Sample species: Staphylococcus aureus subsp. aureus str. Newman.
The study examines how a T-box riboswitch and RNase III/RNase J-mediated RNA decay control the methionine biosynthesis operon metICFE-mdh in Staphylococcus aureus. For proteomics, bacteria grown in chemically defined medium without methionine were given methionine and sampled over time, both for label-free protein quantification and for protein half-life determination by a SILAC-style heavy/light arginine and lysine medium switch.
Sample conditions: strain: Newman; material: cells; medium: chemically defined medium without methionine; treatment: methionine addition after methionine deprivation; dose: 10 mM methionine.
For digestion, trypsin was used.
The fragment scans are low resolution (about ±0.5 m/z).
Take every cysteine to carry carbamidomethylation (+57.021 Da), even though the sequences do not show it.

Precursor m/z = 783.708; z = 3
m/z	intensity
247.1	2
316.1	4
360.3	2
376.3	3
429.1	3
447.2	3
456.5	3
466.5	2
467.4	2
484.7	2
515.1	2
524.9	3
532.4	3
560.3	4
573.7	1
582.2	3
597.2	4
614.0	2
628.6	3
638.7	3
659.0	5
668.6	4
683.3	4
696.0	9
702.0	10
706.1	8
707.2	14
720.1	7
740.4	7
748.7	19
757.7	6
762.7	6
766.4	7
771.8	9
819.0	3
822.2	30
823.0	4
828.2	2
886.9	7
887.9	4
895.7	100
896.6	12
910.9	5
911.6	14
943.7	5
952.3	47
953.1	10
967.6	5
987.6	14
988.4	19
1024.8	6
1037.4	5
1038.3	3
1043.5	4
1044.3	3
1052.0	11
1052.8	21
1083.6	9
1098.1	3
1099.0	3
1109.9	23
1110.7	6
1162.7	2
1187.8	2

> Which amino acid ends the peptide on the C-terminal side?
It is lysine (K).

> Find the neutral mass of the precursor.
With 1.00728 as the proton mass, (m/z − 1.00728) × 3 = 2348.102 Da.

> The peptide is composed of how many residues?
The peptide has 19 residues.

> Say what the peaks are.
911.6: y7
1162.7: y9 +NH
771.8: y12^2+ +EHL
822.2: y13^2+ +T
895.7: y14^2+ +F
952.3: y15^2+ +L
987.6: y16^2+ +A
1052.0: y17^2+ +E
702.0: y17^3+
1109.9: y18^2+ +D
247.1: b2 +MD
376.3: b3 +E
560.3: b5 +AL
707.2: b6 +F
720.1: b12^2+
1098.1: b18^2+
429.1: b4-H2O

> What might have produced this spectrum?
MDEALFTEHLNHPVSYYFK[Label:13C(6)15N(2)]
Reliability: very high
Alternatives: none close

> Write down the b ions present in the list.
b2, b3, b5, b6, b12 and b18.

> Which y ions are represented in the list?
y7, y9, y12, y13, y14, y15, y16, y17 and y18.